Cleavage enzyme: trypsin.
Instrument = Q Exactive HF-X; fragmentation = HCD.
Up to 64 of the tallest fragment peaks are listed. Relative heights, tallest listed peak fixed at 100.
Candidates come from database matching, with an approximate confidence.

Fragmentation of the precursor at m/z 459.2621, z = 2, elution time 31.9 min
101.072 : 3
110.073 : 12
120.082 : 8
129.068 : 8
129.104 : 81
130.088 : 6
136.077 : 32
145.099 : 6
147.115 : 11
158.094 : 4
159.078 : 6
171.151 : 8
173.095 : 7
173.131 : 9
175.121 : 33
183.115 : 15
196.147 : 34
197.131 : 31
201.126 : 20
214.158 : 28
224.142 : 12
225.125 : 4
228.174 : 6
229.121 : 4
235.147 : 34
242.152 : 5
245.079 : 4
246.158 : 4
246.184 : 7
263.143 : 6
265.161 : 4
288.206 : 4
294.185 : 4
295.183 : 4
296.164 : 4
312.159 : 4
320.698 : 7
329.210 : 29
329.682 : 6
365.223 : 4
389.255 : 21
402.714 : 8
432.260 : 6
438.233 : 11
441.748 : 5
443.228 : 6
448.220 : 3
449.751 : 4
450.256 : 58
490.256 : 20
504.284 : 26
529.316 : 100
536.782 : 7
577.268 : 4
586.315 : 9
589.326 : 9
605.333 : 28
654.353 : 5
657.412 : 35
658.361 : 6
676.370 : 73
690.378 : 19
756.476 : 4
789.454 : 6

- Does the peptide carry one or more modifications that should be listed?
  No.

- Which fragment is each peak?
  175.121: y1 +R, 288.206: y2 +I, 389.255: y3 +T, 504.284: y4 +D, 605.333: y5 +T, 676.370: y6 +A, 789.454: y7 +I, 242.152: b2 +QI, 158.094: y1-NH3, 658.361: y6-H2O, 329.682: y6-H2O++, 224.142: b2-H2O, 225.125: b2-NH3, 295.183: b3-H2O, 296.164: b3-NH3, 101.072: a1, 214.158: a2, 450.256: p-H2O++

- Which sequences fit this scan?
  #1 QIATDTIR | secure